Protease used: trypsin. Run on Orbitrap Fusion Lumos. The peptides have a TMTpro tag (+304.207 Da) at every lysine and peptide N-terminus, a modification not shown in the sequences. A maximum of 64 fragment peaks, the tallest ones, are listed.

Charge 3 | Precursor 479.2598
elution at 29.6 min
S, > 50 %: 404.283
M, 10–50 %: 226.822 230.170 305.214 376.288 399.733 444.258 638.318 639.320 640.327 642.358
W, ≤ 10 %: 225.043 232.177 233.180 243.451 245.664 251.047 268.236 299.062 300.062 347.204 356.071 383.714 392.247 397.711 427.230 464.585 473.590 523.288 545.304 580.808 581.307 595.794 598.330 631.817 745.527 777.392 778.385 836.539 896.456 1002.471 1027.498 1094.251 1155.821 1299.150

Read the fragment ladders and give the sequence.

The precursor has m/z 479.2598 and charge 3+, which gives a neutral mass of 1434.758 Da.

y series, read from the C-terminus, beginning at water plus a proton (19.018):
y? 347.204: +328.186 = an unread stretch
y? 444.258: +97.054 = P
y? 545.304: +101.046 = T
y? 642.358: +97.054 = P
Intact peptide (MH+) less the final y ion: 793.41 = an unread stretch

b ions read from the N-terminal end; the starting point is a proton (1.007):
b1 392.247: +391.240 = S with the terminal +304.21
b2 523.288: +131.041 = M
b3 638.318: +115.030 = D

Joining the ladders at b 638.318 and y 642.358: 156.10 = R

What the steps support is SMDRPTP(328.186 Da); they leave the rest open.

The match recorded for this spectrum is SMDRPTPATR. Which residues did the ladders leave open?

Gap 328.186 -> ATR (328.186)
Calculated mass 1434.757 Da; observed 1434.758 Da.

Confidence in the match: 0.99
Assignments:
305.214 whole tag
347.204 y3
392.247 b1
397.711 b4++
399.733 y7++
427.230 y4-NH3
444.258 y4
523.288 b2
545.304 y5
580.808 b8++
581.307 b8++ M+1
638.318 b3
642.358 y6
777.392 b4-NH3
896.456 y8-NH3
1027.498 y9-NH3